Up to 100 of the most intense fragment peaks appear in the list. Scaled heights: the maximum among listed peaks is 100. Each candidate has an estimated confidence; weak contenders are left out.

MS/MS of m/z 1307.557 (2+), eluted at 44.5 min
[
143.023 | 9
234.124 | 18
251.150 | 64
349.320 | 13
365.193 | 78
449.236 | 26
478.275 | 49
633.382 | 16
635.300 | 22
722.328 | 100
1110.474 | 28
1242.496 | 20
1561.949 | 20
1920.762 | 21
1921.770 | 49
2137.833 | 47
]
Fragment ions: 449.236: y(5) | 635.300: y(7) | 722.328: y(8) | 1110.474: y(11) | 1920.762: y(18) | 251.150: b(2) | 365.193: b(3) | 478.275: b(4) | 1242.496: b(11)
Plausible peptides: {"IHNLSESDC(cam)GEYVC(cam)EVSGEGGTSK": "probable"}
Modifications: carbamidomethylation on C9 and carbamidomethylation on C14; Molecular formula: C105H164N30O44S2; Cleavages seen: 9 of 23; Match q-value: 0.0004; Source protein: Titin (Ttn, A2ASS6)

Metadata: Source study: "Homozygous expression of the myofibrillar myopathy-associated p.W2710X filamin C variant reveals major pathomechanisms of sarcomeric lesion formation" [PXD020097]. The sample comes from Mus musculus. Experimental condition: material: soleus muscle fiber sarcoplasm, laser-microdissected; extract: tryptic digest. Peptides were generated by digestion with trypsin. What were the spectra measured on? Q Exactive.